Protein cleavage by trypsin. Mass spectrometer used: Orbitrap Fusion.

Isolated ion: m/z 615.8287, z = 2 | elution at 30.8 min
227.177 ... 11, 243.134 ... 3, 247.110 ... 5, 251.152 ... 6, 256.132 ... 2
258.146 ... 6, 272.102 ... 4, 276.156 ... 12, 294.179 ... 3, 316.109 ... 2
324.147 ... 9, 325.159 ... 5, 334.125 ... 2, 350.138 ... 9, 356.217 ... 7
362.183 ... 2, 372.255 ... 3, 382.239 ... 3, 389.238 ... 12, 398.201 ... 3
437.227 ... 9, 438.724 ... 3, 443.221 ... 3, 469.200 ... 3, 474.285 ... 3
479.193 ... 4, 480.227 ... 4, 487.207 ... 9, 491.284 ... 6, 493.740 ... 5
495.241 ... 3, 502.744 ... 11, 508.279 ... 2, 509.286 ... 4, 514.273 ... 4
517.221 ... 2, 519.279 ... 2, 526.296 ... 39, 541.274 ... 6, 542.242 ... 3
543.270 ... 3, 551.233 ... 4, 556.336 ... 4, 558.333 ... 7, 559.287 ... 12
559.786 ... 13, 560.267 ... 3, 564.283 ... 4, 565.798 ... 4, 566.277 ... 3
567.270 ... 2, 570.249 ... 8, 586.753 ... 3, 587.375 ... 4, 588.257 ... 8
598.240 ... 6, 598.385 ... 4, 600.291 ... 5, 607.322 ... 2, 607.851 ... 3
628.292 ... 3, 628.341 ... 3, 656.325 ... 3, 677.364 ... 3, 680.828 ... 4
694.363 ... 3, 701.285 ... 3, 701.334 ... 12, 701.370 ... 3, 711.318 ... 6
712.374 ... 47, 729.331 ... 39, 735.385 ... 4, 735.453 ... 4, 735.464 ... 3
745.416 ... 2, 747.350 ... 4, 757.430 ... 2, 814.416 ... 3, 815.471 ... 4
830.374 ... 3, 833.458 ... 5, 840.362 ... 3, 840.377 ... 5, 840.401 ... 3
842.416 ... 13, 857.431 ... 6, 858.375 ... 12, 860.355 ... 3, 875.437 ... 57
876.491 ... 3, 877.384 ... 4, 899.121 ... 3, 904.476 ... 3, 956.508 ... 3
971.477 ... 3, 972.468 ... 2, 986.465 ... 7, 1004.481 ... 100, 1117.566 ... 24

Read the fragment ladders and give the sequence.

Neutral mass 1229.643 Da (precursor m/z 615.8287, 2+).

Start at 19.018 (water plus a proton) and follow the y series from the C-terminus:
y2 276.156: +257.138 = maybe E + K, or R + T; order not shown
y3 389.238: +113.082 = L/I
y4 526.296: +137.058 = H
y5 712.374: +186.078 = W
y6 875.437: +163.063 = Y
y7 1004.481: +129.044 = E
y8 1117.566: +113.085 = L/I
From the end of the y ladder to the whole peptide (MH+): 113.08 = L/I

b ladder (N-terminus first), start = proton (1.007):
b2 227.177: +226.170 = possibly L/I + L/I
b3 356.217: +129.040 = E
b4 519.279: +163.062 = Y
b6 842.416: +323.137 = maybe H + W; order not shown
The last b ion falls 370.22 short of MH+ minus water, which corresponds to residues not identified by this step

Combined: LLEYWHL(257.138 Da). These steps give only the mass of each gap. L = Leu or Ile.

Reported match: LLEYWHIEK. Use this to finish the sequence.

257.138 = EK (calculated 257.138)
Total: 1229.644 Da calculated, 1229.643 Da from the precursor.

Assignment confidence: secure, 99%
Peak assignments: 276.156: y2 | 389.238: y3 | 526.296: y4 | 712.374: y5 | 875.437: y6 | 1004.481: y7 | 502.744: y7++ | 1117.566: y8 | 559.287: y8++ | 227.177: b2 | 356.217: b3 | 519.279: b4 | 842.416: b6 | 258.146: y2-H2O | 694.363: y5-H2O | 857.431: y6-H2O | 986.465: y7-H2O | 493.740: y7-H2O++ | 491.284: a4 | 243.134: internal-LE | 251.152: internal-HI | 324.147: internal-WH | 437.227: internal-WHI | 479.193: internal-EYW | 487.207: internal-YWH | 600.291: internal-YWHI | 559.786: y8++ isotope